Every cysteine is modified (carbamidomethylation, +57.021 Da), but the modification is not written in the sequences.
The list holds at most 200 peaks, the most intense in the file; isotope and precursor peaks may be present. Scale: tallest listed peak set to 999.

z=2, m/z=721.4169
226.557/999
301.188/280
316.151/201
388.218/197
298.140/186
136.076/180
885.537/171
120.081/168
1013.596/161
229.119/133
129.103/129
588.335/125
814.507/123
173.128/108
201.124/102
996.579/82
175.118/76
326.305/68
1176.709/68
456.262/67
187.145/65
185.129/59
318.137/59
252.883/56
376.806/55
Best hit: IDSIQALLTVSPGK
Assignment confidence: 99%
Molecular formula: C64H112N16O21; Calculated monoisotopic mass: 1440.8188 Da; Bond coverage: 8 of 13; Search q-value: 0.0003; Protein: Aspartate--tRNA ligase, cytoplasmic (FOMPIDRAFT_1014148, S8EJ70); Neutral mass: 1440.819 Da; Order not shown by the fragments: I1-D2, T9-V10, P12-K14
Fragment assignments:
301.19 → y3
388.22 → y4
588.34 → y6
814.51 → y8
885.54 → y9
1013.60 → y10
229.12 → b2
316.15 → b3
129.10 → y1-H2O
996.58 → y10-NH3
298.14 → b3-H2O
201.12 → a2
185.13 → int AL

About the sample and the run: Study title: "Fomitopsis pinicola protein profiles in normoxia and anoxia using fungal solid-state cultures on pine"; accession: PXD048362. Origin (species): Fomitopsis pinicola. Protease for the digest: trypsin. Instrument = Orbitrap Exploris 480.